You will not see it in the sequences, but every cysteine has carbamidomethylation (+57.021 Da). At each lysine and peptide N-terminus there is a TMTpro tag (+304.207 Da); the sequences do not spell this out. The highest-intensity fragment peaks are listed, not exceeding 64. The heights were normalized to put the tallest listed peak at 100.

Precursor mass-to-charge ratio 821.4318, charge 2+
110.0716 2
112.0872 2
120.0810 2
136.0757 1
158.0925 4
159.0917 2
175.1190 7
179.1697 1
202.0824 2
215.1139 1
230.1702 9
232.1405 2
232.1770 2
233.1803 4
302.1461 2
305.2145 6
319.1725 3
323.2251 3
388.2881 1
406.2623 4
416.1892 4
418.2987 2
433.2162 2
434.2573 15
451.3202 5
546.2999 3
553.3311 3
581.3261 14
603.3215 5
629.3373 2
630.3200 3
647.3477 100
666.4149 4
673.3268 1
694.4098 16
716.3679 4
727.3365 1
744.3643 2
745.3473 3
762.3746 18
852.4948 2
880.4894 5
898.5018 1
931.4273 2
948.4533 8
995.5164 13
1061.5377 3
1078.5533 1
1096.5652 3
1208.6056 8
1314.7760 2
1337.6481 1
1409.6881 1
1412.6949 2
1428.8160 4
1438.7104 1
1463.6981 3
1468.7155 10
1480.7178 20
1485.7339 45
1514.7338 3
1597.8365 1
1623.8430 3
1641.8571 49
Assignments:
175.1190: y1 +R
232.1405: y2 +G
319.1725: y3 +S
433.2162: y4 +N
546.2999: y5 +L
647.3477: y6 +T
762.3746: y7 +N(deam)
948.4533: y8 +W
1061.5377: y9 +I
1208.6056: y10 +F
434.2573: b1 +E
581.3261: b2 +F
694.4098: b3 +I
880.4894: b4 +W
995.5164: b5 +N(deam)
1096.5652: b6 +T
158.0925: y1-NH3
215.1139: y2-NH3
302.1461: y3-NH3
416.1892: y4-NH3
629.3373: y6-H2O
630.3200: y6-NH3
744.3643: y7-H2O
745.3473: y7-NH3
931.4273: y8-NH3
1078.5533: b6-H2O
406.2623: a1
553.3311: a2
666.4149: a3
852.4948: a4
1641.8571: prec
202.0824: NS internal
112.0872: imm(R-NH3)
120.0810: imm(F)
159.0917: imm(W)
305.2145: cleaved tag
Call: EFIWN(deam)TLNSGR (99%)
Mods: deamidation on N5 | Calculated mass: 1640.8483 Da | Protein match: Citrate synthase (CS, A0A9F2Q3X3) | Residues: 333-343 | Organism: Python bivittatus | Order not fixed by the main ion series: none

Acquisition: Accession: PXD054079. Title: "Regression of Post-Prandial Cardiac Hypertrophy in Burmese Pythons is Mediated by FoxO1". The biological source of the sample is Python bivittatus. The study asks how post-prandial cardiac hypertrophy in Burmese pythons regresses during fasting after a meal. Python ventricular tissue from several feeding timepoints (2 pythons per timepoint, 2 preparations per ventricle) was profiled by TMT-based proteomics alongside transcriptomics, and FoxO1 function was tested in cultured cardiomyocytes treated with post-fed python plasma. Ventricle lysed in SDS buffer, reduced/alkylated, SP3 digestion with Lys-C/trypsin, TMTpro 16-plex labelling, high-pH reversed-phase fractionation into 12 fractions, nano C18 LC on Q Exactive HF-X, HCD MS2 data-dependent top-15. Conditions of this sample: material: heart ventricle tissue; mixed: pooled feeding timepoints (TMT multiplex). Digestion was done with trypsin. The spectra were recorded on Q Exactive HF-X. These are deconvoluted peaks, so an ion of higher charge, the precursor included, can appear at its 1+ m/z.